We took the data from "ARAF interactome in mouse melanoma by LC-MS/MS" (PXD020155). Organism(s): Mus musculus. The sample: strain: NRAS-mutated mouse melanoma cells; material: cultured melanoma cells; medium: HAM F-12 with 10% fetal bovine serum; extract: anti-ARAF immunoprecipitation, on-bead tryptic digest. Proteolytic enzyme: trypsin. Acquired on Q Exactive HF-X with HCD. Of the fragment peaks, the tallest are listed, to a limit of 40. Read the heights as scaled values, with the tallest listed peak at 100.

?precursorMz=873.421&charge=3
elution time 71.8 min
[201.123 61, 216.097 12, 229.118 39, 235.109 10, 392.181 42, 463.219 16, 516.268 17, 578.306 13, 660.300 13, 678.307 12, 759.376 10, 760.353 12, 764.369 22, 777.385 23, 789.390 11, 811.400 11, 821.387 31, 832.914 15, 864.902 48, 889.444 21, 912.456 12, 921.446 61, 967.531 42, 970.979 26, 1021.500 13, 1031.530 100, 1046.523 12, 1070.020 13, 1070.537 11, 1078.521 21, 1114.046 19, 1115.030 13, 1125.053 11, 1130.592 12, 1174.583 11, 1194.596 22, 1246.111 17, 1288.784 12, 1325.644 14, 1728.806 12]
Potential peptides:
* DLYANTVLSGGTTMYPGIADRM[Oxidation]QK: low
* DLYANTVLSGGTTMYPGLADRM[Oxidation]QK: low
Interpreted peaks (first sequence): [(578.306, "y4"), (764.369, "y6"), (1031.530, "y9"), (516.268, "y9^2"), (1194.596, "y10"), (1325.644, "y11"), (821.387, "y15^2"), (1728.806, "y16"), (864.902, "y16^2"), (921.446, "y17^2"), (970.979, "y18^2"), (1021.500, "y19^2"), (1078.521, "y20^2"), (1114.046, "y21^2"), (229.118, "b2"), (392.181, "b3"), (463.219, "b4"), (678.307, "b6"), (777.385, "b7"), (967.531, "y9-CH4SO"), (1130.592, "y10-CH4SO"), (789.390, "y15-CH4SO^2"), (889.444, "y17-CH4SO^2"), (1046.523, "y20-CH4SO^2"), (1070.020, "y20-NH3^2"), (660.300, "b6-H2O"), (759.376, "b7-H2O"), (760.353, "b7-NH3"), (1174.583, "b12-H2O"), (201.123, "a2"), (216.097, "internal NT"), (235.109, "internal YA")]